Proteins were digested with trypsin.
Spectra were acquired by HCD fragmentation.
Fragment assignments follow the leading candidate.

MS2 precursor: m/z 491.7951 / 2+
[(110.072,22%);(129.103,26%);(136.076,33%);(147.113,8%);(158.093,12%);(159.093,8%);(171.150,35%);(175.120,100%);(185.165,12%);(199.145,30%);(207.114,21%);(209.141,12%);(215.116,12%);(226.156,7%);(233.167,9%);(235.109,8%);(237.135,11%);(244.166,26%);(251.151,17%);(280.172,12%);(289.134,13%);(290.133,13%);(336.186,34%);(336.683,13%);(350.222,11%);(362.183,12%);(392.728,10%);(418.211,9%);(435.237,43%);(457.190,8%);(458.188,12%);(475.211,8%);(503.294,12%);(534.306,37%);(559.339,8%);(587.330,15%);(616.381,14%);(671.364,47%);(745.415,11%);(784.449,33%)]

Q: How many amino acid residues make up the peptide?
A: 8 residues in total.

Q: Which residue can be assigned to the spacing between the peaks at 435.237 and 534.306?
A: A gap of 99.069 fits valine (V), residue mass 99.068.

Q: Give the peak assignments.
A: imm(H) (110.072); imm(Y) (136.076); y(1)-17 (158.093); a(2) (171.150); y(1) (175.120); b(2) (199.145); int. HV-28 (209.141); int. HV (237.135); int. IH (251.151); y(5)^2 (336.186); int. VIH (350.222); y(6)^2 (392.728); y(3)-17 (418.211); y(3) (435.237); y(4) (534.306); y(5) (671.364); y(6) (784.449)

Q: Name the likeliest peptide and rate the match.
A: VVIHVPYR (99%)

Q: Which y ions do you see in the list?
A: y1, y3, y4, y5 and y6.

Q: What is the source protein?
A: 40S ribosomal protein S7 (LOC123092417, Q5I7K2), residues 61 to 68; the same sequence is also encoded elsewhere (other genes: 4).

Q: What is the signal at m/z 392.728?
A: m/z 392.728: y(6)^2, the last 6 residues (IHVPYR), charge 2+.